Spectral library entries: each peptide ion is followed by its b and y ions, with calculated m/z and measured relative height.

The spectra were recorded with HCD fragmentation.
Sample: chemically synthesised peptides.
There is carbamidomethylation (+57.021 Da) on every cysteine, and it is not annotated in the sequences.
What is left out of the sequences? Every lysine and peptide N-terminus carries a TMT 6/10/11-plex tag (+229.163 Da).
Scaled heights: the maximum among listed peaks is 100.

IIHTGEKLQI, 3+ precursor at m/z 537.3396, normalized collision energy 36
132.10 3 y1
260.16 5 y2
297.20 52 b3++
343.25 32 b1
347.73 28 b4++
376.24 13 b5++
440.76 23 b6++
456.34 100 b2
577.84 2 y8++
593.40 38 b3
619.39 29 b7++
675.93 17 b8++
694.44 3 b4
730.50 15 y4
739.96 4 b9++
751.47 2 b5
859.55 8 y5
880.51 4 b6
916.57 27 y6
1017.61 15 y7

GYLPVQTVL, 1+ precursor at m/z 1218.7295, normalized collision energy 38
287.19 26 b1
450.26 100 b2
563.34 76 b3
660.39 9 b4
759.46 11 b5
887.52 11 b6
988.57 4 b7

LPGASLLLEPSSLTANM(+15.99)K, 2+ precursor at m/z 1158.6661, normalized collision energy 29
343.25 95 b1
376.28 11 y1
440.31 3 b2
497.33 5 b3
523.31 6 y2
568.37 15 b4
597.32 1 y9++
637.35 9 y3
655.40 14 b5
708.39 8 y4
768.48 26 b6
809.44 10 y5
881.57 38 b7
922.52 4 y6
987.54 45 y17++
994.65 41 b8
1009.55 5 y7
1096.59 3 y8
1123.69 95 b9
1193.64 100 y9
1220.75 1 b10
1307.78 3 b11
1322.68 31 y10
1394.81 2 b12
1435.77 24 y11
1507.89 5 b13
1548.85 14 y12
1608.94 2 b14
1661.93 4 y13
1679.98 2 b15
1748.97 7 y14
1794.02 4 b16
1820.00 1 y15
1877.03 1 y16
1974.08 24 y17

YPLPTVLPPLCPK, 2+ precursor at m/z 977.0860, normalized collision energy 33
376.28 11 y1
393.23 100 b1
470.78 18 y6++
473.33 58 y2
490.29 14 b2
603.37 45 b3
633.36 15 y3
675.90 3 y10++
746.44 2 y4
780.97 3 y12++
801.47 6 b5
843.50 8 y5
900.54 15 b6
940.55 82 y6
1013.62 31 b7
1053.63 10 y7
1152.70 2 y8
1320.81 1 b10
1350.80 9 y10
1480.84 2 b11
1560.94 4 y12

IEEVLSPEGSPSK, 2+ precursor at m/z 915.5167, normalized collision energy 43
343.25 36 b1
376.28 29 y1
463.31 7 y2
472.30 49 b2
560.36 58 y3
601.34 100 b3
647.39 10 y4
700.41 46 b4
704.41 18 y5
813.49 21 b5
833.46 3 y6
900.52 13 b6
930.51 21 y7
1017.54 8 y8
1126.62 2 b8
1130.63 4 y9
1183.64 1 b9
1229.69 1 y10

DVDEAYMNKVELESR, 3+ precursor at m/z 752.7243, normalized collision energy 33
175.12 30 y1
262.15 100 y2
345.20 35 b1
444.27 10 b2
504.28 30 y4
559.29 50 b3
667.87 10 y9++
688.34 30 b4
732.39 15 y6
749.40 20 y10++
759.37 35 b5
762.89 35 b9++
784.92 25 y11++
812.43 30 b10++
849.44 50 y12++
876.95 50 b11++
906.95 15 y13++
922.44 25 b6
933.49 25 b12++
956.49 30 y14++
998.01 60 b13++
1041.53 30 b14++

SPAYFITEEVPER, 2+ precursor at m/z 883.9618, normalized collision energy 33
175.12 36 y1
317.20 100 b1
401.21 26 y3
485.29 13 b3
500.28 38 y4
629.33 13 y5
648.36 15 b4
758.37 3 y6
795.42 15 b5
859.42 10 y7
908.51 10 b6
972.50 8 y8
1009.56 3 b7
1119.57 8 y9
1138.60 5 b8
1267.64 10 b9
1282.63 5 y10
1353.67 3 y11
1366.71 5 b10
1450.72 21 y12